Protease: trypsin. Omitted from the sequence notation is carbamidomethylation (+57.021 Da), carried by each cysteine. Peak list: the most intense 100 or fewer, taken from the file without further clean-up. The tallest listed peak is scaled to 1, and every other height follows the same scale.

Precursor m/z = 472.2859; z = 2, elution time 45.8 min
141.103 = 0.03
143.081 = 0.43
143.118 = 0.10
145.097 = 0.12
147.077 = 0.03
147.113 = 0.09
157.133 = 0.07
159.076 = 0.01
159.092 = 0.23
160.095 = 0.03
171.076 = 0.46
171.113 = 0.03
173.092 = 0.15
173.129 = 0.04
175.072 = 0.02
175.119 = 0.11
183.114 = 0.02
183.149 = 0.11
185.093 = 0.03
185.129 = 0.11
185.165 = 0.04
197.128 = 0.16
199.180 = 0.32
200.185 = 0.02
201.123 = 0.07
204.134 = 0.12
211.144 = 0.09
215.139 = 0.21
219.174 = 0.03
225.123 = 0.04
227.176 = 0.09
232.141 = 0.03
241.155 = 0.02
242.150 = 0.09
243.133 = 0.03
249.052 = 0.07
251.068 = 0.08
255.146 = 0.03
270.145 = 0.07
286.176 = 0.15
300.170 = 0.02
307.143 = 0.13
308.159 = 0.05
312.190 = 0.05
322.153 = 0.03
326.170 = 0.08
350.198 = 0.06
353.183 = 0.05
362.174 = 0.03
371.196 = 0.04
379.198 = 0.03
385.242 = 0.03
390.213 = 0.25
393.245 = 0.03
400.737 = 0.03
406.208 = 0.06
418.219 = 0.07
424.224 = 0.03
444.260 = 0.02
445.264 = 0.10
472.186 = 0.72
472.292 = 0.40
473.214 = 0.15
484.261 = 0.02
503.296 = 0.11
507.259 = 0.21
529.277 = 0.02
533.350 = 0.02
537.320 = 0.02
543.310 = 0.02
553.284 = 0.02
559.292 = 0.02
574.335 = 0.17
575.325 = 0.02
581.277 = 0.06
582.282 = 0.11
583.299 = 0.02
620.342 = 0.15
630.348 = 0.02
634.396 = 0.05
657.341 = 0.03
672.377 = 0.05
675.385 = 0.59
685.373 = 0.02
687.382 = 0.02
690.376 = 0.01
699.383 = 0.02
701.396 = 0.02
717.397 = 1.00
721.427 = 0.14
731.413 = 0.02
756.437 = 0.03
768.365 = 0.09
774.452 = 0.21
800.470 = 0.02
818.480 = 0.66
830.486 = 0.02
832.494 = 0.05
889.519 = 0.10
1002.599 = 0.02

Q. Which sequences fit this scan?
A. ILPLTVCK (confident, 99%)

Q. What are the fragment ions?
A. {"147.11": "y1", "307.14": "y2", "406.21": "y3", "507.26": "y4", "620.34": "y5", "717.40": "y6", "830.49": "y7", "227.18": "b2", "699.38": "y6-H2O", "350.20": "y6-H2O^2+", "199.18": "a2", "312.19": "int. PLT", "200.19": "a2 isotope"}

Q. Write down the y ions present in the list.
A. y1, y2, y3, y4, y5, y6 and y7.

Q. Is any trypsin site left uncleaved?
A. Missed cleavages: none.

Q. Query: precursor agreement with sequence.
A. Error in ppm: 0.0 (calculated m/z 472.2859).